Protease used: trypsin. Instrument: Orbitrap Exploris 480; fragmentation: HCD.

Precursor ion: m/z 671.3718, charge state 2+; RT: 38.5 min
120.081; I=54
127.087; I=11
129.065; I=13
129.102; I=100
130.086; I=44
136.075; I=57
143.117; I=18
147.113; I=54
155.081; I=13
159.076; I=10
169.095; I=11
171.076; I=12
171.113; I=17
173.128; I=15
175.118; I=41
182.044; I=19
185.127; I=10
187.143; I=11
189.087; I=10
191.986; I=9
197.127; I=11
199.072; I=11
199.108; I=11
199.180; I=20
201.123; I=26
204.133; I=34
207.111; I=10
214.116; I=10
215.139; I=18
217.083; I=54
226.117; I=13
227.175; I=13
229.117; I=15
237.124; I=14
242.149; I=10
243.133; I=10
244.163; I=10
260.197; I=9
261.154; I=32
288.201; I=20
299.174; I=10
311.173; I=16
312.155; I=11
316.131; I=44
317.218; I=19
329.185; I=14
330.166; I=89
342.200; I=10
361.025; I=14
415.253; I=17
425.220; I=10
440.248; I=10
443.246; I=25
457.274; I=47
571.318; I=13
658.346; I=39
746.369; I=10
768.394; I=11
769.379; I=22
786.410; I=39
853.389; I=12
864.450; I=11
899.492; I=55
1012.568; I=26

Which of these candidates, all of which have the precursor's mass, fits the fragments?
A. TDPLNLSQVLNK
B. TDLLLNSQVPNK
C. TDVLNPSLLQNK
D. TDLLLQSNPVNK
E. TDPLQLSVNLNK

TDLLLQSNPVNK, candidate D. Series b and y, matched ions: 3 for A, 9 for B, 3 for C, 11 for D and 3 for E.

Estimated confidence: almost certain
Ion assignments:
ion	m/z
y1	147.113
y2	261.154
y4	457.274
y5	571.318
y6	658.346
y7	786.410
y8	899.492
y9	1012.568
b2	217.083
b3	330.166
b4	443.246
y1-H2O	129.102
y1-NH3	130.086
y4-NH3	440.248
y7-H2O	768.394
y7-NH3	769.379
b2-H2O	199.072
b3-H2O	312.155
a2	189.087
a4	415.253
int PV	197.127
int LL-CO	199.180
int DL-CO	201.123
int VN	214.116
int LL	227.175
int DL	229.117
int LQ	242.149
int NPV	311.173
int DLL	342.200